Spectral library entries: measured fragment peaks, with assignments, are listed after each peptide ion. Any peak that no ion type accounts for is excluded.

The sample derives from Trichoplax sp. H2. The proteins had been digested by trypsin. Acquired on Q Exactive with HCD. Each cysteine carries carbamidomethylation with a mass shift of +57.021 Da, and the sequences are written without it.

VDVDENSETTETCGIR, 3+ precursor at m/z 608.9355
84.045 <31> = immonium E-H2O
86.097 <84> = immonium L/I
87.055 <20> = immonium N
88.039 <5> = immonium D
102.055 <30> = immonium E
133.043 <100> = immonium C(cam)
175.119 <29> = y1
187.107 <18> = a2
215.102 <28> = b2
288.202 <4> = y2
505.249 <7> = y4
606.298 <26> = y5
735.347 <9> = y6
836.387 <19> = y7
937.433 <17> = y8
Confidence: 0.99

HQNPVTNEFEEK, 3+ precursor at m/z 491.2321
70.066 <100> = immonium P
72.081 <34> = immonium V
74.061 <17> = y1^2+
84.045 <6> = immonium E-H2O
84.081 <20> = immonium K-NH3
87.056 <5> = immonium N
101.071 <1> = immonium Q
102.055 <2> = immonium E
110.071 <12> = immonium H
120.081 <12> = immonium F
129.102 <33> = y1-H2O
130.086 <2> = y1-NH3
147.113 <9> = y1
173.128 <2> = VT-CO internal
201.124 <2> = VT internal
216.097 <2> = TN internal
244.093 <2> = NE internal
258.145 <2> = y2-H2O
266.128 <2> = b2
276.156 <2> = y2
362.156 <14> = b3-H2O
380.166 <43> = b3
387.189 <5> = y3-H2O
477.221 <2> = b4
552.265 <2> = y4
576.292 <2> = b5
Confidence: 0.99